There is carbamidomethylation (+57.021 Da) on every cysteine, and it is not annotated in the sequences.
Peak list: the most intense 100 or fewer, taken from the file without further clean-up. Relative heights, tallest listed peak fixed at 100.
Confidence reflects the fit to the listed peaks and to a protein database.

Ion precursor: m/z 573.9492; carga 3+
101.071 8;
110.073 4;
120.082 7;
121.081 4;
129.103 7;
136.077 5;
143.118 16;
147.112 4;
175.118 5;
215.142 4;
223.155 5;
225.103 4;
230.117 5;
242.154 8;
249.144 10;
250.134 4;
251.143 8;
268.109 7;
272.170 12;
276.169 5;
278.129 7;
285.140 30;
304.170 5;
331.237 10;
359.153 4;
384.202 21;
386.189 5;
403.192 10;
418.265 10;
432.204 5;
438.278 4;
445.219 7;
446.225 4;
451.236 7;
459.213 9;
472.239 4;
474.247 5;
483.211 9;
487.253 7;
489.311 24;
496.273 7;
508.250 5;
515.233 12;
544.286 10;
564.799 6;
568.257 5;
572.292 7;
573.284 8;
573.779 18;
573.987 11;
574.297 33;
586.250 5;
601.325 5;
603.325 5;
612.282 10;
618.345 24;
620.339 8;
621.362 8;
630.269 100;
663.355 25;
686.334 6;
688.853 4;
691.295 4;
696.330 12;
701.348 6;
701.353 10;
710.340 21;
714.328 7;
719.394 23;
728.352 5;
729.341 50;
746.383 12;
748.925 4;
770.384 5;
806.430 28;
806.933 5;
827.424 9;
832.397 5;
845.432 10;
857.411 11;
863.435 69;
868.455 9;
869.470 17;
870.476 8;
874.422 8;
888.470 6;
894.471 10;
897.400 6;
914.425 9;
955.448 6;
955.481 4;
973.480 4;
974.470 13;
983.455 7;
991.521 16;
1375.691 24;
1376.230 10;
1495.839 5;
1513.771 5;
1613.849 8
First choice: FHVMDVQGSTEASAIK
Conf.: high, 99%
Not ruled out: none
Chemical formula: C74H118N20O25S
Precursor mass error: -2.3 ppm
Matched intensity: 47%
Cleavages seen: 13 of 15
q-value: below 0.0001
Labelled peaks: {"101.071": "imm Q", "110.073": "imm H", "120.082": "imm F", "129.103": "y1-H2O", "147.112": "y1", "285.140": "b2", "331.237": "y3", "384.202": "b3", "418.265": "y4", "487.253": "y10-H2O^2", "489.311": "y5", "515.233": "b4", "601.325": "y6-NH3", "618.345": "y6", "630.269": "b5", "701.348": "a6", "719.394": "y7", "729.341": "b6", "806.430": "y8", "845.432": "y9-H2O", "857.411": "b7", "863.435": "y9", "897.400": "b8-NH3", "914.425": "b8", "973.480": "y10-H2O", "974.470": "y10-NH3", "983.455": "b9-H2O", "991.521": "y10"}

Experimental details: Proteolysis was carried out with trypsin.